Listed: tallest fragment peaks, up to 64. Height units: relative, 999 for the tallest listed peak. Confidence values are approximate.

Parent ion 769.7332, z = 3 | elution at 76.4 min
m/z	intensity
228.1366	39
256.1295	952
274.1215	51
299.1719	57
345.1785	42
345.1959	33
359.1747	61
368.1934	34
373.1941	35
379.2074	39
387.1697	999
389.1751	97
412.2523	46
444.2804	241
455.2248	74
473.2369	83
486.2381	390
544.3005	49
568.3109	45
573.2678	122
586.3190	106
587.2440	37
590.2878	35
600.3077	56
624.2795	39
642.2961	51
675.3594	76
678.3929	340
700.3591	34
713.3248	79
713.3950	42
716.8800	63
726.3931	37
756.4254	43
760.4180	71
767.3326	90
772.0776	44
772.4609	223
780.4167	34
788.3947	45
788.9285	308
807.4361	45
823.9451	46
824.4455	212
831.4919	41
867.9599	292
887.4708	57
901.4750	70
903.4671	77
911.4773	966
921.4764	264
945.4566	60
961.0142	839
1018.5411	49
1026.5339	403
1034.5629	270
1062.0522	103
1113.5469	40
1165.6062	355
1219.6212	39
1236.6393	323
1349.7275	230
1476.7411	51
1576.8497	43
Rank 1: (ac)-AAAMVSSAGGLLAMLNEPHPSLK (firm)
Mods: acetylation on the N-terminus | Elemental formula: C100H167N27O31S2 | Monoisotopic mass: 2306.1763 Da | Precursor mass error: +0.6 ppm | Bonds covered: 16 of 22 | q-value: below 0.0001 | Measured neutral mass: 2306.178 Da | Order not fixed by the main ion series: A1-A2, G10-L11, P18-H19, P20-K23
Annotated peaks:
228.1366	39	a3
256.1295	952	b3
274.1215	51	internal AAM
299.1719	57	internal AGGL
345.1785	42	internal VSSA
345.1959	33	?
359.1747	61	a4
368.1934	34	?
373.1941	35	?
379.2074	39	?
387.1697	999	b4
389.1751	97	?
412.2523	46	?
444.2804	241	y4
455.2248	74	?
473.2369	83	?
486.2381	390	b5
544.3005	49	?
568.3109	45	?
573.2678	122	b6
586.3190	106	?
587.2440	37	?
590.2878	35	?
600.3077	56	?
624.2795	39	?
642.2961	51	b7-H2O
675.3594	76	y12(2+)
678.3929	340	y6
700.3591	34	?
713.3248	79	b8-H2O
713.3950	42	?
716.8800	63	?
726.3931	37	?
756.4254	43	?
760.4180	71	y14(2+)
767.3326	90	?
772.0776	44	?
772.4609	223	?
780.4167	34	y15-NH3(2+)
788.3947	45	?
788.9285	308	y15(2+)
807.4361	45	y7
823.9451	46	?
824.4455	212	y16(2+)
831.4919	41	?
867.9599	292	y17(2+)
887.4708	57	?
901.4750	70	?
903.4671	77	y8-H2O
911.4773	966	y18(2+)
921.4764	264	y8
945.4566	60	?
961.0142	839	y19(2+)
1018.5411	49	?
1026.5339	403	y20(2+)
1034.5629	270	y9
1062.0522	103	y21(2+)
1113.5469	40	?
1165.6062	355	y10
1219.6212	39	y11-NH3
1236.6393	323	y11
1349.7275	230	y12
1476.7411	51	?
1576.8497	43	y15

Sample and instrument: Sampled organism(s): Arabidopsis thaliana. Recorded for this sample: extract: IgG bead affinity purification, in-gel tryptic digest. Digestion was done with trypsin. The instrument used was maXis.